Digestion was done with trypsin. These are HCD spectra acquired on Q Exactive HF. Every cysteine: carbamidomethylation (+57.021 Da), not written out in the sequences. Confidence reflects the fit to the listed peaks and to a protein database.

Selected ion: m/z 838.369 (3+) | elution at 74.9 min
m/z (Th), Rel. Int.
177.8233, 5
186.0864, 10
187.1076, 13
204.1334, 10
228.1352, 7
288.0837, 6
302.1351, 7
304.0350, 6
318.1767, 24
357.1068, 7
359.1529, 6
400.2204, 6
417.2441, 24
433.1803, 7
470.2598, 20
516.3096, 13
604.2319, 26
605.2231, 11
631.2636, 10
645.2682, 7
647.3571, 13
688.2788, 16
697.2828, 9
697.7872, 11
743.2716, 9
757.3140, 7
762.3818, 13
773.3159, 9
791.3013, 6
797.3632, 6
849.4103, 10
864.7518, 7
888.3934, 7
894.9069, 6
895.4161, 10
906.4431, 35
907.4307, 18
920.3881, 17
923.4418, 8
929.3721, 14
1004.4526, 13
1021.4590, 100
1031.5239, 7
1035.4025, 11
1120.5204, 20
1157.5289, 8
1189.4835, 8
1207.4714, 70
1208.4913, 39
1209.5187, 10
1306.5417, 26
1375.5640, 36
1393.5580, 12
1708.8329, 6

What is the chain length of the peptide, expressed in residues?
24 residues in total.

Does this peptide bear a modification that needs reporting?
No modifications to list.

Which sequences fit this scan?
YDSVHGNFDGDVSVDGSDMVVNGK
Estimated confidence: 99%

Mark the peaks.
y2 (204.13) | y3 (318.18) | y4 (417.24) | y5 (516.31) | y6 (647.36) | y7 (762.38) | y8 (849.41) | y9 (906.44) | y10 (1021.46) | y11 (1120.52) | y16 2+ (797.36) | b7 (773.32) | b8 (920.39) | b9 (1035.40) | b11 (1207.47) | b11 2+ (604.23) | b12 (1306.54) | b13 (1393.56) | b13 2+ (697.28) | y2-NH3 (187.11) | y4-NH3 (400.22) | y10-NH3 (1004.45) | b12-NH3 2+ (645.27) | b13-H2O (1375.56) | b13-H2O 2+ (688.28) | internal DGD (288.08) | internal DSV (302.14) | internal GDVS (359.15) | b13 2+ isotope (697.79)